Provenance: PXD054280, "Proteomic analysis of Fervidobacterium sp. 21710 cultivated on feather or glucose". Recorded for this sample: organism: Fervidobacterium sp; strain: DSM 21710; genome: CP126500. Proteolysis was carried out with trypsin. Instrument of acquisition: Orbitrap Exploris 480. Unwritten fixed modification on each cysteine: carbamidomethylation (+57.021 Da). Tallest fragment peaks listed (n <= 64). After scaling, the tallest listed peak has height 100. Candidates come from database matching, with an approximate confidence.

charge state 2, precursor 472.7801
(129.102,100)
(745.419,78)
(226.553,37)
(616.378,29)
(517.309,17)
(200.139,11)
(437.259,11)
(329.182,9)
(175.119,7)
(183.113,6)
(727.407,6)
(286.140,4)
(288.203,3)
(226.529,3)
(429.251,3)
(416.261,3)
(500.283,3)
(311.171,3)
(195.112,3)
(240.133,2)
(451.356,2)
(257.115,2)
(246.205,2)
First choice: AKEVTQLR 99%
Molecular formula: C40H73N13O13; Theoretical neutral mass: 943.5451 Da; Matched intensity: 54%; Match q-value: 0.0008; Source protein: Keratin, type I cytoskeletal 9 (KRT9, P35527); Measured neutral mass: 943.546 Da
Peak annotations: 175.119 y1, 288.203 y2, 416.261 y3, 517.309 y4, 616.378 y5, 745.419 y6, 437.259 y7++, 200.139 b2, 329.182 b3, 500.283 y4-NH3, 727.407 y6-H2O, 183.113 b2-NH3, 311.171 b3-H2O